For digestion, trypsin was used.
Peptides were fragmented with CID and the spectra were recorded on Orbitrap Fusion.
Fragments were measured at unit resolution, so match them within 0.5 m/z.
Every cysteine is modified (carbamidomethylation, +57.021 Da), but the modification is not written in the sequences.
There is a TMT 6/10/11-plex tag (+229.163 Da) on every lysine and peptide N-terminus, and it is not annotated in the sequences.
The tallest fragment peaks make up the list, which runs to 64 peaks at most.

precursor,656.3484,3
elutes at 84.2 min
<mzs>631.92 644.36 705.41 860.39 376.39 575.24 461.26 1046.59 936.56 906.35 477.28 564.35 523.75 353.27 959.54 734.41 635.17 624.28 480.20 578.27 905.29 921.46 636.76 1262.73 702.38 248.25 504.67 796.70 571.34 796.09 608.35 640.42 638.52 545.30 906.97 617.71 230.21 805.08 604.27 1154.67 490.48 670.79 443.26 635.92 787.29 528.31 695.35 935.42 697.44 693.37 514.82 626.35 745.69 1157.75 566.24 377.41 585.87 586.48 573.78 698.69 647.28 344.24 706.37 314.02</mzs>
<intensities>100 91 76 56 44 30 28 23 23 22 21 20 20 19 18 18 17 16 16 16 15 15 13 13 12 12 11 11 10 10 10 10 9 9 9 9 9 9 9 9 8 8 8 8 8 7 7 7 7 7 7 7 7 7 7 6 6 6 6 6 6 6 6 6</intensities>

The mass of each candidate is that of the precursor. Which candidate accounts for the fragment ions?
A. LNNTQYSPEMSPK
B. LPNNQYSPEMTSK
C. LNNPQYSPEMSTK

Option C. A count of matched b and y ions gives 3 for A, 10 for B and 13 for C.

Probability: 99%
Matched peaks: y1 at 376.39; y2 at 477.28; y3 at 564.35; y4 at 695.35; y6 at 921.46; y6++ at 461.26; y7++ at 504.67; y8++ at 586.48; b3 at 571.34; b6 at 959.54; b6++ at 480.20; b7 at 1046.59; b7++ at 523.75; b9++ at 636.76; b10++ at 702.38; b12++ at 796.70; b7-H2O++ at 514.82; b10-H2O++ at 693.37; a4 at 640.42; y1 isotope at 377.41